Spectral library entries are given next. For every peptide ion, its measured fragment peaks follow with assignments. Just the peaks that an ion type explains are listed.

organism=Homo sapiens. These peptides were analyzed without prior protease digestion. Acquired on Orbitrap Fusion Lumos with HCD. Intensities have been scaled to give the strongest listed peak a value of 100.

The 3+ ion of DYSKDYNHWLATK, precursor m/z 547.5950
110.071 21 Imm-H
116.071 10 y2-NH3++
129.102 64 y1-H2O
130.086 15 y1-NH3
136.076 46 Imm-Y
147.113 20 y1
159.092 21 Imm-W
216.134 10 SK internal
230.150 7 y2-H2O
248.160 21 y2
251.103 100 a2
279.097 15 b2
319.197 19 y3
378.214 10 y6++
432.281 21 y4
509.253 15 y12+++
512.214 12 b8++
541.591 7 p-H2O+++
541.922 21 p-NH3+++
574.281 17 y9++
605.251 9 b9++
609.254 7 b5
618.362 27 y5
638.328 15 y10++
661.795 8 b10++
672.839 8 y11-H2O++
673.332 16 y11-NH3++
681.844 55 y11++
755.423 9 y6
886.355 10 b7
1023.416 14 b8
1147.555 12 y9
P(correct): 0.99

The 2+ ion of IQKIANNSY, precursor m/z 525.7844
136.076 39 Imm-Y
182.081 61 y1
202.082 9 NS internal
225.124 22 b2-NH3
229.093 12 NN internal
242.150 60 b2
269.113 46 y2
370.245 13 b3
383.217 17 b7-NH3++
387.163 8 ANNS internal
391.730 8 b7++
426.733 15 b8-NH3++
435.245 9 b8++
483.330 23 b4
554.368 12 b5
664.293 8 y6-NH3
668.407 12 b6
765.427 10 b7-NH3
782.453 17 b7
791.405 13 y7-H2O
792.391 24 y7-NH3
809.416 100 y7
869.485 13 b8
919.463 16 y8-H2O
920.450 41 y8-NH3
937.475 39 y8
P(correct): 0.99

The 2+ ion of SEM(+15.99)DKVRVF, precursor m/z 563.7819
120.081 21 Imm-F
166.086 8 y1
189.087 23 a2
217.082 20 b2
300.118 7 b3-CH4SO
421.257 13 y3
423.745 26 y7-CH4SO++
431.708 14 b7++
455.743 33 y7++
511.259 9 y8-H2O++
520.325 25 y4
531.782 100 p-CH4SO++
554.777 9 p-H2O++
648.420 20 y5
763.447 31 y6
846.484 21 y7-CH4SO
910.479 19 y7
P(correct): 0.99

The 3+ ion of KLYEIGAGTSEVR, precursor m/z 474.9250
129.066 12 GA internal
136.076 28 Imm-Y
159.076 9 GT internal
175.119 17 y1
242.187 8 b2
265.118 8 YE-CO internal
274.187 46 y2
293.113 14 YE internal
315.664 50 y6-H2O++
351.182 15 y7-H2O++
379.693 15 y8-H2O++
403.230 27 y3
406.197 14 LYE internal
468.921 11 p-H2O+++
490.262 93 y4
516.281 15 b4-H2O
517.265 8 b4-NH3
534.293 76 b4
573.298 8 y5-H2O
591.310 42 y5
629.365 9 b5-H2O
630.321 58 y6-H2O
647.377 14 b5
648.331 100 y6
676.403 13 a6
686.387 15 b6-H2O
701.358 22 y7-H2O
704.399 62 b6
719.368 24 y7
758.379 56 y8-H2O
775.442 13 b7
776.387 32 y8
832.457 12 b8
871.463 11 y9-H2O
P(correct): 0.99